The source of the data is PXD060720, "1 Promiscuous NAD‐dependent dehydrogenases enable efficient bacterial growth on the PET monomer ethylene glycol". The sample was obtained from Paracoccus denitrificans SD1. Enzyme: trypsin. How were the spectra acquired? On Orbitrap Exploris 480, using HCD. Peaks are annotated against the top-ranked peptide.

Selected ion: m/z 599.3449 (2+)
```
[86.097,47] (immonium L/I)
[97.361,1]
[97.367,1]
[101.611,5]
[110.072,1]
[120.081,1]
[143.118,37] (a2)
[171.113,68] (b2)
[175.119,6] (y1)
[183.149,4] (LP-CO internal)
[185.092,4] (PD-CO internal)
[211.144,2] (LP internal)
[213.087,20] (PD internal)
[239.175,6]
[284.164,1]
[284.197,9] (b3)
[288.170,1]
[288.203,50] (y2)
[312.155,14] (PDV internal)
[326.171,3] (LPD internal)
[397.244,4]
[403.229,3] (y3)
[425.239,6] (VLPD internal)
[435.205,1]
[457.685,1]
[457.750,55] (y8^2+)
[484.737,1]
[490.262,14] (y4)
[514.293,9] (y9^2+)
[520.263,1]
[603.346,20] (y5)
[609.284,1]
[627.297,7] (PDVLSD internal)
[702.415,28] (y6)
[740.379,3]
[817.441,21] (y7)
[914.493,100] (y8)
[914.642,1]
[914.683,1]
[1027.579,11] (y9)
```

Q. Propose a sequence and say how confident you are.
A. {"AVLPDVLSDIR": "near certain"}

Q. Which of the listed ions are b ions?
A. b2 and b3.